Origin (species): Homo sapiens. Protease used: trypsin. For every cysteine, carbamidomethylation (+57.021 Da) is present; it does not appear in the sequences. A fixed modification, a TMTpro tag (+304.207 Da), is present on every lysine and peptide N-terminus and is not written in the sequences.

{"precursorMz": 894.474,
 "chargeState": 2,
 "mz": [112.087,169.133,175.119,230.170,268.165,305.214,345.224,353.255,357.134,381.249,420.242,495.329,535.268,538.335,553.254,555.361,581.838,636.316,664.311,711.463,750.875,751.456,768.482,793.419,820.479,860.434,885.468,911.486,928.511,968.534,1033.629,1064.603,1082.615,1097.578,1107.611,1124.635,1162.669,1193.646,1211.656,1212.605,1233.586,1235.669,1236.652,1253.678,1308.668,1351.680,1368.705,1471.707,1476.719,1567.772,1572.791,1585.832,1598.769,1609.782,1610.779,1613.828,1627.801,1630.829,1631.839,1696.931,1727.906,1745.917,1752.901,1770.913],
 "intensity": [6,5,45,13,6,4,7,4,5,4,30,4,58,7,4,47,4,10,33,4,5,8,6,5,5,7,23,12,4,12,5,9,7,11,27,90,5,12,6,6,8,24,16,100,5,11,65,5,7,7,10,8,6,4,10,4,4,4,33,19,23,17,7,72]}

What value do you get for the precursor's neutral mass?
By the relation M = (m/z − 1.00728) × 2, M is 1786.933 Da.

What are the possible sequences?
1) DDEPVCGRPLGIR (99%)

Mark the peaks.
- 1253.678: y11
- 1124.635: y10
- 1368.705: y12
- 535.268: b2
- 555.361: y5
- 175.119: y1
- 664.311: b3
- 420.242: b1
- 1107.611: y10-NH3
- 1235.669: y11-H2O
- 885.468: parent-H2O^2
- 1236.652: y11-NH3
- 911.486: y8-NH3
- 1351.680: y12-NH3
- 636.316: a3
- 751.456: y7-NH3
- 1233.586: b8
- 1585.832: a12
- 860.434: b5
- 345.224: y3
- 538.335: y5-NH3
- 768.482: y7
- 112.087: immonium R-NH3
- 268.165: internal-PLG
- 750.875: b11^2
- 305.214: tag ion
- 928.511: y8
- 381.249: internal-PLGI
- 711.463: y6
- 1613.828: b12